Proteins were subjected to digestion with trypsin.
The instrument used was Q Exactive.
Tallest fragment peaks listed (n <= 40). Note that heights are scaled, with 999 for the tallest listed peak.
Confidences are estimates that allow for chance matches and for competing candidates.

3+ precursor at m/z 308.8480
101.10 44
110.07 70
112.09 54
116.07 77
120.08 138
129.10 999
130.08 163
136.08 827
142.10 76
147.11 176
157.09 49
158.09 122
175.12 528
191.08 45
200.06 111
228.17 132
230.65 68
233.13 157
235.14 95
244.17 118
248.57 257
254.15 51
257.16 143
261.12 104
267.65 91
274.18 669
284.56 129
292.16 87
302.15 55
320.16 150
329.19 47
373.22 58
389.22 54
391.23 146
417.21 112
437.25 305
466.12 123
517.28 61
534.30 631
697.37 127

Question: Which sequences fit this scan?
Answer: VKYPYVR
Conf.: highly likely

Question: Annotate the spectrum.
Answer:
112.09 → immonium R-NH3
136.08 → immonium Y
158.09 → y1-NH3
175.12 → y1
228.17 → b2
233.13 → y5^3
257.16 → y2-NH3
261.12 → int(YP)
267.65 → y4^2
292.16 → int(KY)
373.22 → b3-H2O
389.22 → int(KYP)
391.23 → b3
437.25 → y3
517.28 → y4-NH3
534.30 → y4
697.37 → y5